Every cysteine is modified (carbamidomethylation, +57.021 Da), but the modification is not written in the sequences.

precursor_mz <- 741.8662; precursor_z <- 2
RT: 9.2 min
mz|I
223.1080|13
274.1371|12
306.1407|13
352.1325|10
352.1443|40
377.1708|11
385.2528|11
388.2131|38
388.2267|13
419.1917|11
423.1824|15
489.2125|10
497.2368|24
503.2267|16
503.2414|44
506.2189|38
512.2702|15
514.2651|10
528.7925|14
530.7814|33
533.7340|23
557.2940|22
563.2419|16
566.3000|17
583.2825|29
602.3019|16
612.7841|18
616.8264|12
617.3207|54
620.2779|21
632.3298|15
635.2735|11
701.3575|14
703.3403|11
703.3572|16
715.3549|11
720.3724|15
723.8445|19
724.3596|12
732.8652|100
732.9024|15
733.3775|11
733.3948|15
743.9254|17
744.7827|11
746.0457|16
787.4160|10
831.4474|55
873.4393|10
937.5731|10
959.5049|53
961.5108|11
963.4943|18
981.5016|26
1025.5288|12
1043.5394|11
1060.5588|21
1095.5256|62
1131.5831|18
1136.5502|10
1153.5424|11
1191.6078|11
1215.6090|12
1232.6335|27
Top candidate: SYTATQKTVDGPSK (confidence 99%)
Mods: none | Chemical formula: C63H103N17O24 | Share of listed intensity explained: 52% | Bond coverage: 9 of 13 | Precursor neutral mass: 1481.718 Da | Residues whose order the peaks leave open: S1-Y2, G11-K14
Peaks accounted for: precursor-18(2+) (732.87), b10 (1095.53), y8 (831.45), y9 (959.50), y5 (503.24), b3 (352.14), b5-18 (506.22), y4 (388.21), y10(2+) (530.78), y12 (1232.63), y11-18(2+) (557.29), y10 (1060.56), y11 (1131.58), y11(2+) (566.30), y6 (602.30), y7 (703.36), b4 (423.18), a2 (223.11), internal-TAT (274.14), y12(2+) (616.83), y12-17 (1215.61), b6-17 (635.27), y10-17 (1043.54)

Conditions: Recorded for this sample: organism: Macaca fascicularis; material: sperm. The protein sample was treated with trypsin for digestion. What were the spectra measured on? timsTOF Pro.